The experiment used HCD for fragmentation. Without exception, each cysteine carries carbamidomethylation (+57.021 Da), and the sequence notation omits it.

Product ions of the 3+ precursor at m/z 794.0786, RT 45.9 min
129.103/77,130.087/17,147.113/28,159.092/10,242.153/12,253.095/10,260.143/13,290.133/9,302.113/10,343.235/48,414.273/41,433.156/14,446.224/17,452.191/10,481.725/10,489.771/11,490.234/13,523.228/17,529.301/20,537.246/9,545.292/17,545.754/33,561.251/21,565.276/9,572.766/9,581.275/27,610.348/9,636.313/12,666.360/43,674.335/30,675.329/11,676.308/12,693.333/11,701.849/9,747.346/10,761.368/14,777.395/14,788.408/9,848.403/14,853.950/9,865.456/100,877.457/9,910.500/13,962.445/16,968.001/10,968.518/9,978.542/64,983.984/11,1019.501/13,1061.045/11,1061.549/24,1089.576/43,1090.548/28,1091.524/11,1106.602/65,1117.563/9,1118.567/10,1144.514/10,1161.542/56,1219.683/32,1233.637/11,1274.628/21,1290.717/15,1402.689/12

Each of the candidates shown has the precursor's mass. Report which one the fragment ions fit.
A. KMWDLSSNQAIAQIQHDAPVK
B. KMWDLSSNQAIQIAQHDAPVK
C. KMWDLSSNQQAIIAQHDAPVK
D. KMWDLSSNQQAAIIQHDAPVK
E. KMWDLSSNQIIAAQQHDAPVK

Candidate B. Matched b and y ions stand at 28 for A, 33 for B, 27 for C, 22 for D and 22 for E.

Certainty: secure, 99%
Assignments:
y1	147.113
y3	343.235
y4	414.273
y5	529.301
y6	666.360
y8	865.456
y9	978.542
y9^2	489.771
y10	1106.602
y11	1219.683
y11^2	610.348
y12	1290.717
y16^2	853.950
y17^2	910.500
y18^2	968.001
y19^2	1061.045
b2	260.143
b3	446.224
b4	561.251
b5	674.335
b6	761.368
b7	848.403
b8	962.445
b8^2	481.725
b9^2	545.754
b10	1161.542
b10^2	581.275
b11	1274.628
b12	1402.689
b12^2	701.849
b17^2	983.984
b18^2	1019.501
b20^2	1117.563
y1-H2O	129.103
y1-NH3	130.087
y7-NH3	777.395
y10-NH3	1089.576
y10-NH3^2	545.292
b9-NH3^2	537.246
b10-NH3	1144.514
b10-NH3^2	572.766
b12-NH3^2	693.333
parent-NH3^3	788.408
int. IQ	242.153
int. HD	253.095
int. WD	302.113
int. MWD	433.156
int. AQHD	452.191
immonium W	159.092
y19^2 iso1	1061.549